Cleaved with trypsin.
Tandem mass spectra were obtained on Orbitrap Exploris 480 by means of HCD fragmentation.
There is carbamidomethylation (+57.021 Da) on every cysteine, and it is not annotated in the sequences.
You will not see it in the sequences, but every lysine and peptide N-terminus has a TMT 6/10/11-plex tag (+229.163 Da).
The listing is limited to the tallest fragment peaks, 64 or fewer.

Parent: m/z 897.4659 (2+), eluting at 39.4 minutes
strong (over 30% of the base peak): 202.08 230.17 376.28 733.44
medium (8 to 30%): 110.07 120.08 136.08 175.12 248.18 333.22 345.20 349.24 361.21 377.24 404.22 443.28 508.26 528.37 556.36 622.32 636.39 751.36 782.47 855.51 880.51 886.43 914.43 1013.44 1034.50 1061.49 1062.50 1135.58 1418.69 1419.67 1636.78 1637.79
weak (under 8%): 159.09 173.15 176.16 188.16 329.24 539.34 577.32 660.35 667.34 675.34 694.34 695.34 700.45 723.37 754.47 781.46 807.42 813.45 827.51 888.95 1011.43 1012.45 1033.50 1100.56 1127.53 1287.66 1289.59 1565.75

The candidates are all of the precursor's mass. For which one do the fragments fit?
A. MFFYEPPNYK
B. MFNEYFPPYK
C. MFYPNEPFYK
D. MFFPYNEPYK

MFNEYFPPYK, candidate B. The matched b and y ions number 4 for A, 10 for B, 4 for C and 5 for D.

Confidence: 99%
Marked peaks:
mz,ion
376.28,y(1)
539.34,y(2)
636.39,y(3)
733.44,y(4)
880.51,y(5)
361.21,b(1)
622.32,b(3)
751.36,b(4)
914.43,b(5)
1061.49,b(6)
333.22,a(1)
723.37,a(4)
886.43,a(5)
1033.50,a(6)
888.95,prec-NH3++
120.08,imm. F
136.08,imm. Y
230.17,cleaved tag